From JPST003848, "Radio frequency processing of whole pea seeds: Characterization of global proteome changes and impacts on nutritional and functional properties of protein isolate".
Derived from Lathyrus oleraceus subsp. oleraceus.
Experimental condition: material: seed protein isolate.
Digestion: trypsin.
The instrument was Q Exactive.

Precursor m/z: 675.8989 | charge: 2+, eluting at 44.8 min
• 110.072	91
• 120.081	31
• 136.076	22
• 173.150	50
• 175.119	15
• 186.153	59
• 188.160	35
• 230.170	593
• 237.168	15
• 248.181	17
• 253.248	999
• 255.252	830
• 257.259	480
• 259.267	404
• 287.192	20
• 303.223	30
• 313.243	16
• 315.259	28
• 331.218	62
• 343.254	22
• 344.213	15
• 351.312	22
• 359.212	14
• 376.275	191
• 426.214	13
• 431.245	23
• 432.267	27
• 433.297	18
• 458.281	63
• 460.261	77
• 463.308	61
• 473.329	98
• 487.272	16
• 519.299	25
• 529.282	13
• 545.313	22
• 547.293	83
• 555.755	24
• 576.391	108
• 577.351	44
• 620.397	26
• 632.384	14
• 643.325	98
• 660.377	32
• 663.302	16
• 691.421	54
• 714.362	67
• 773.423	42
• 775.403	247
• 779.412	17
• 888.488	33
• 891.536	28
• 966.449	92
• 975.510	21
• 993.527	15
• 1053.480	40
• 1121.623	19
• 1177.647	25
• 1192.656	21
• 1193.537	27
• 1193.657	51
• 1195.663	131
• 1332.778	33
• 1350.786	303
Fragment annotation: 376.28: y1 +K[+229.1629] | 463.31: y2 +S | 576.39: y3 +L | 691.42: y4 +D | 891.54: y6 +SI | 331.22: b1 +[+229.1629]-T | 460.26: b2 +E | 547.29: b3 +S | 660.38: b4 +I | 775.40: b5 +D | 888.49: b6 +L | 529.28: b3-18 | 303.22: a1 | 432.27: a2 | 519.30: a3 | 632.38: a4 | 1350.79: parent | 230.17: cleaved tag
Best candidate: [+229.1629]-TESIDLSK[+229.1629]
Assignment confidence: very high
Mods: a TMT 6/10/11-plex tag on the N-terminus and a TMT 6/10/11-plex tag on K8 | Elemental formula: C53[13C]8H105N11[15N]2O20 | Theoretical neutral mass: 1349.7808 Da | Precursor mass error: +1.8 ppm | Intensity explained: 32% | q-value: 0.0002 | Neutral mass: 1349.783 Da